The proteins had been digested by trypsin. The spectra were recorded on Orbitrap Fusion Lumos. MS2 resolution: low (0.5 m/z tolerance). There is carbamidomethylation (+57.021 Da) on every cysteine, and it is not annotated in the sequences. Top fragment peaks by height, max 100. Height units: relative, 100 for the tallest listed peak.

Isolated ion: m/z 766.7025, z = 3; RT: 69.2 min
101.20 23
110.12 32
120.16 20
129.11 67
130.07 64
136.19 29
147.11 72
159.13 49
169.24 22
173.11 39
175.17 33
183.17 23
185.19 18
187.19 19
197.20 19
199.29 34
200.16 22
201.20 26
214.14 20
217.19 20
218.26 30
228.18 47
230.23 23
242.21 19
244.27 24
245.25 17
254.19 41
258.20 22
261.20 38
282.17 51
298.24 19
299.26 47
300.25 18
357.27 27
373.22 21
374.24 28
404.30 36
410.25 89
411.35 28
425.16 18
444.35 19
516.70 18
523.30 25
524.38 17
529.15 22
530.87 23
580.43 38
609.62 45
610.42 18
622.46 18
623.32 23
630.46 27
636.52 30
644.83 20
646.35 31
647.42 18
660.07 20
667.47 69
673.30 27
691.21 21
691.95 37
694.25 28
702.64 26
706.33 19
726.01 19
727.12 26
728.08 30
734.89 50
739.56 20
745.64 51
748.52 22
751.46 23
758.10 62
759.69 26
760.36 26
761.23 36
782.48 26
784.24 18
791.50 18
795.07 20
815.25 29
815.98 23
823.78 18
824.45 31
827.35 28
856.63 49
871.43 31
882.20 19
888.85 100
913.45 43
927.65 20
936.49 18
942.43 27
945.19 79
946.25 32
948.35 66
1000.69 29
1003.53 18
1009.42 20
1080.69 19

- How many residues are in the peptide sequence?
  A total of 19 residues.

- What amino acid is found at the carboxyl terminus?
  Lysine (K)

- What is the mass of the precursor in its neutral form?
  It is 2297.086 Da, since (m/z − 1.00728) × 3 gives that value.

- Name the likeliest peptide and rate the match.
  1) (pyro)-QAVQIEQHYGRPM(ox)DIEWAK (99%)

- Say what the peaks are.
  147.11 y1+; 218.26 y2+; 404.30 y3+; 646.35 y5+; 609.62 y10++; 888.85 y14++; 945.19 y15++; 183.17 b2+; 282.17 b3+; 410.25 b4+; 523.30 b5+; 827.35 b14++; 948.35 b16++; 129.11 y1-H2O+; 254.19 a3+; 760.36 y12++ or b13-H2O++; 110.12 imm(H); 136.19 imm(Y); 159.13 imm(W); 411.35 b4+ M+1

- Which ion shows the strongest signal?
  m/z 888.85 is identified as y14++, representing the last 14 residues (EQHYGRPMDIEWAK), charge 2+.

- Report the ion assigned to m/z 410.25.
  Identity of m/z 410.25: b4+ - the first 4 residues (QAVQ), charge 1+.

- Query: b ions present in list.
  b2, b3, b4, b5, b14 and b16.

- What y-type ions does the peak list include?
  y1, y2, y3, y5, y10, y14 and y15.